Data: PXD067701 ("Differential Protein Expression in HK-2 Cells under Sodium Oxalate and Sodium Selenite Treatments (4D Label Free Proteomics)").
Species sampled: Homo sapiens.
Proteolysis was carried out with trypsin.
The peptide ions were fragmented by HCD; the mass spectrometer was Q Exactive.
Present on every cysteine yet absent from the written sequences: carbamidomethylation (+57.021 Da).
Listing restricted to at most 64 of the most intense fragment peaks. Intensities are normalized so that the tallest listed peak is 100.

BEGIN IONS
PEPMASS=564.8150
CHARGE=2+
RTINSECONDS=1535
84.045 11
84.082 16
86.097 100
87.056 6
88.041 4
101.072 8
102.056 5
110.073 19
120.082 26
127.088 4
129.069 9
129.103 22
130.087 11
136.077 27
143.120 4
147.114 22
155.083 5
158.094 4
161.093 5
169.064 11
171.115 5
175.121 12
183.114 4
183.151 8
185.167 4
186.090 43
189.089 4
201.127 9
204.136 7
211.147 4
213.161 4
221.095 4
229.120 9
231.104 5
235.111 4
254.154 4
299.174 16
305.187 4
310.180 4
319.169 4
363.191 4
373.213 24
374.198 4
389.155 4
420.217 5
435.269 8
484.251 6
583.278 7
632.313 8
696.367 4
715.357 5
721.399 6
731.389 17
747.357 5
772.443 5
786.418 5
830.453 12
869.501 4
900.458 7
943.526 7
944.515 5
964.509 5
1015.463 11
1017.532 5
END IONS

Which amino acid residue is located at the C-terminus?
Lysine, symbol K.

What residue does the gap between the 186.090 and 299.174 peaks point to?
Gap 113.084: leucine or isoleucine (L/I), residue mass 113.084.

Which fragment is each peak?
147.114 y1, 373.213 y3, 632.313 y5, 731.389 y6, 830.453 y7, 186.090 b2, 299.174 b3, 129.103 y1-H2O, 130.087 y1-NH3, 484.251 y4-NH3, 169.064 b2-NH3, 964.509 b9-H2O, 158.094 a2, 185.167 internal-LV-CO, 213.161 internal-LV, 84.045 E-H2O immonium, 84.082 K-NH3 immonium, 86.097 L/I immonium, 101.072 Q immonium, 102.056 E immonium

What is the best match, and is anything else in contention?
GQLVVMQPEK
How sure: confident, 99%

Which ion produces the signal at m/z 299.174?
Identity of m/z 299.174: b3 - the first 3 residues (GQL), charge 1+.

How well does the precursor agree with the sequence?
The calculated value is m/z 564.8077, and the resulting error is +12.9 ppm.

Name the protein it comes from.
Protein disulfide-isomerase A4 (PDIA4, P13667), residues 353 to 362.